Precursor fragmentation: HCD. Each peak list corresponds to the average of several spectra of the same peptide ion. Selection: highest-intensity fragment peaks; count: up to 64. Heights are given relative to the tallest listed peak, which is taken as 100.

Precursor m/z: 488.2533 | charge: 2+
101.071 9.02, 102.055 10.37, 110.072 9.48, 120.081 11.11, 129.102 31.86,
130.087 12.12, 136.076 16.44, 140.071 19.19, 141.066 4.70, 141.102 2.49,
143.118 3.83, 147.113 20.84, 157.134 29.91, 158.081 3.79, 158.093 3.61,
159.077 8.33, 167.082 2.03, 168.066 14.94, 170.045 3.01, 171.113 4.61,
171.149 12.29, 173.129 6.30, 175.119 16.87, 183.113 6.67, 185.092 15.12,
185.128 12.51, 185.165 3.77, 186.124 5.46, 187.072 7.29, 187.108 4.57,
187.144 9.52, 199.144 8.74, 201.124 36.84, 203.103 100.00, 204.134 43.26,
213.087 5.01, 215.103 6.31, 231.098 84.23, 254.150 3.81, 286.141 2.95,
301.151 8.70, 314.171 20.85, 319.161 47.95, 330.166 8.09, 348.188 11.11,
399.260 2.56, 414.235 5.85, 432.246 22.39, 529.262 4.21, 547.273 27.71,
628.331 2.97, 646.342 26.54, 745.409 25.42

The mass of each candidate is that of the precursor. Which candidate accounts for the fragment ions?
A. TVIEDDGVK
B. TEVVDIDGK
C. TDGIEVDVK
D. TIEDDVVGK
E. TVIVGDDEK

B, that is, TEVVDIDGK.

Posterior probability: 99%
Fragment annotation:
147.113: y1 +K
204.134: y2 +G
319.161: y3 +D
432.246: y4 +I
547.273: y5 +D
646.342: y6 +V
745.409: y7 +V
231.098: b2 +TE
330.166: b3 +V
129.102: y1-H2O
130.087: y1-NH3
186.124: y2-H2O
187.108: y2-NH3
301.151: y3-H2O
414.235: y4-H2O
529.262: y5-H2O
628.331: y6-H2O
213.087: b2-H2O
203.103: a2
171.149: int(VV-CO)
199.144: int(VV)
215.103: int(VD)
286.141: int(IDG)
314.171: int(VVD)
102.055: Imm-E